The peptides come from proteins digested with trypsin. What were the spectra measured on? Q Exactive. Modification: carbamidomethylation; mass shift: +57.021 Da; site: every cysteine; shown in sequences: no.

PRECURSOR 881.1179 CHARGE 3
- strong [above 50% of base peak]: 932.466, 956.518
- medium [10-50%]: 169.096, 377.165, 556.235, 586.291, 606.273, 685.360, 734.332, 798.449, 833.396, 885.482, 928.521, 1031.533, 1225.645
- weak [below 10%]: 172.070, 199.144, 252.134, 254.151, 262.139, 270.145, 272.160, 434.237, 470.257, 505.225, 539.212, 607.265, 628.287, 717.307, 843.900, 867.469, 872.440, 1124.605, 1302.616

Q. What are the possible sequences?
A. RVNSEVLSAPATNGDVVVVQTQDDK
Confidence: high, 99%
Next best: none

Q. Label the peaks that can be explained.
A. 169.10 = internal AP, 172.07 = internal NG, 199.14 = internal VV, 252.13 = internal PAT-H2O, 254.15 = internal LSA-H2O, 262.14 = y2, 270.15 = internal PAT, 272.16 = internal LSA, 377.17 = y3, 434.24 = b8-H2O++, 505.23 = y4, 556.24 = internal PATNGD, 586.29 = b5, 606.27 = y5, 685.36 = b6, 717.31 = y6-NH3, 734.33 = y6, 798.45 = b7, 833.40 = y7, 867.47 = b8-H2O, 885.48 = b8, 928.52 = a9, 932.47 = y8, 956.52 = b9, 1031.53 = y9, 1124.61 = b11, 1225.65 = b12

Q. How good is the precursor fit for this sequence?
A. theoretical_mz=881.1191; error=-1.4 ppm.

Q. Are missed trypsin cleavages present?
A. The missed-cleavage count is 1, with no cut after R1.

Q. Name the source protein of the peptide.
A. Outer membrane protein assembly factor BamB (bamB, Q9HXJ7), residues 133 to 157.

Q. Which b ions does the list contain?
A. b5, b6, b7, b8, b9, b11 and b12.